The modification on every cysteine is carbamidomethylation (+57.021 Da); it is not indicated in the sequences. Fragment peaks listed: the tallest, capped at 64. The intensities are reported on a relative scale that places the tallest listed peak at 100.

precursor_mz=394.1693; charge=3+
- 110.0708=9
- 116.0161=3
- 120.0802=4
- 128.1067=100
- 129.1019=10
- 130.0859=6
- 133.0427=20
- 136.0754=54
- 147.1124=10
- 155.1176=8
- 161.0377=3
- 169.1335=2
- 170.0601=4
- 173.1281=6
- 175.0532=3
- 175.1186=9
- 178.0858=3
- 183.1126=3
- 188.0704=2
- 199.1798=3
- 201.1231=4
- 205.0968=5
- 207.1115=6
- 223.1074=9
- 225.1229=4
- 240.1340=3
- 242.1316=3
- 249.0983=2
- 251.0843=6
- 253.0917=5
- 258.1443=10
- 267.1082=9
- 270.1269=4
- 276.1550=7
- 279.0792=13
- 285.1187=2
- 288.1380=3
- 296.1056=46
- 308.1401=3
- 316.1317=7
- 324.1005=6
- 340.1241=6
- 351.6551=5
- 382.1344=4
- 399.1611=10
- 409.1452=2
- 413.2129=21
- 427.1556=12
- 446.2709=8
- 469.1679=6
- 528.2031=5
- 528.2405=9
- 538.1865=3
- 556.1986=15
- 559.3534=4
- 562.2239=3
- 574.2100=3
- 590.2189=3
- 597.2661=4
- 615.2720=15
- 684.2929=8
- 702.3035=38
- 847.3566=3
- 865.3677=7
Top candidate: [Acetyl]-LCYSSDHEK (prob. 0.99)
Mods: acetylation on the N-terminus | Calculated monoisotopic mass: 1179.4866 Da | Precursor mass error: -0.5 ppm | Explained intensity: 73% | Bonds covered: 7 of 8 | Protein match: Glutathione S-transferase Mu 3 (GSTM3, P21266) | Measured neutral mass: 1179.486 Da
Identified fragments: 128.1067 [a1] | 136.0754 [Imm-Y] | 296.1056 [int. CY-CO] | 702.3035 [y6] | 413.2129 [y3] | 133.0427 [Imm-C(cam)] | 615.2720 [y5] | 427.1556 [int. SSDH] | 258.1443 [y2-H2O] | 147.1124 [y1] | 129.1019 [y1-H2O] | 267.1082 [int. HE] | 110.0708 [Imm-H] | 528.2405 [y4] | 684.2929 [y6-H2O] | 316.1317 [b2] | 865.3677 [y7] | 276.1550 [y2] | 130.0859 [y1-NH3] | 207.1115 [y3 2+] | 324.1005 [int. CY] | 469.1679 [int. SDHE] | 340.1241 [int. SDH] | 351.6551 [y6 2+] | 253.0917 [int. DH] | 382.1344 [int. DHE] | 597.2661 [y5-H2O] | 288.1380 [a2] | 847.3566 [y7-H2O] | 308.1401 [y5 2+] | 249.0983 [int. HE-H2O]

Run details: Derived from Homo sapiens. Sample conditions: clinical group: histologically normal; time: adult; material: ovary; extract: SDS-PAGE gel protein fractionation; method: gel fractionation, LTQ Orbitrap Elite; fraction: 21. The digesting enzyme was trypsin. Peptide fragmentation: HCD.